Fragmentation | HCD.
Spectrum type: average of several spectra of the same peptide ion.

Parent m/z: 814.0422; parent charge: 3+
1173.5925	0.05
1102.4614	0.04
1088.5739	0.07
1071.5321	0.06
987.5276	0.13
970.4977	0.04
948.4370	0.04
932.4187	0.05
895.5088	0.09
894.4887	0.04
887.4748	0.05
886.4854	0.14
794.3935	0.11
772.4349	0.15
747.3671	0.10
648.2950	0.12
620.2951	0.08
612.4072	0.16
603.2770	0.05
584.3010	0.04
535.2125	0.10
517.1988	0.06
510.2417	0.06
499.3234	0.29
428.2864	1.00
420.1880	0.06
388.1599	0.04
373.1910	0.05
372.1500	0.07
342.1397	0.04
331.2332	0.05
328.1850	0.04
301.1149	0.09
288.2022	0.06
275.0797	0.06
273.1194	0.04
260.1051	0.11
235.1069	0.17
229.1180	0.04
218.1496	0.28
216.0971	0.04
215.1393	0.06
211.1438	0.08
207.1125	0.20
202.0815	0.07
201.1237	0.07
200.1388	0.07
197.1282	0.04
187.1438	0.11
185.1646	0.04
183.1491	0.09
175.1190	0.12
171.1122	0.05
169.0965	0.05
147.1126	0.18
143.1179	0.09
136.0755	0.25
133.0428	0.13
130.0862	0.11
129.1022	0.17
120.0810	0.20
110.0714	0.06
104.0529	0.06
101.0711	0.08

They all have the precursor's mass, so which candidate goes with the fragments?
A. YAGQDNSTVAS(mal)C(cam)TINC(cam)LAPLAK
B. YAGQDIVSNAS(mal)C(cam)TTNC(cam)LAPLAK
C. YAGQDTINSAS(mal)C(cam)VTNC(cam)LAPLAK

Option B: YAGQDIVSNAS(mal)C(cam)TTNC(cam)LAPLAK.

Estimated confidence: 99%
What each peak is: 101.0711: imm Q | 129.1022: y1-H2O | 130.0862: y1-NH3 | 133.0428: imm C(cam) | 136.0755: imm Y | 147.1126: y1 | 169.0965: internal-AP | 183.1491: internal-PL-CO | 200.1388: y2-H2O | 201.1237: y2-NH3 | 202.0815: internal-SN | 207.1125: a2 | 211.1438: internal-PL | 216.0971: internal-TN | 218.1496: y2 | 229.1180: internal-DI | 235.1069: b2 | 273.1194: internal-SNA | 275.0797: internal-NC(cam) | 301.1149: internal-GQD | 328.1850: internal-DIV | 331.2332: y3 | 372.1500: internal-AGQD | 388.1599: internal-NC(cam)L | 420.1880: b4 | 428.2864: y4 | 499.3234: y5 | 517.1988: b5-H2O | 535.2125: b5 | 612.4072: y6 | 620.2951: a6 | 648.2950: b6 | 747.3671: b7 | 772.4349: y7 | 886.4854: y8 | 887.4748: y8 13C | 948.4370: b9 | 970.4977: y9-NH3 | 987.5276: y9 | 1088.5739: y10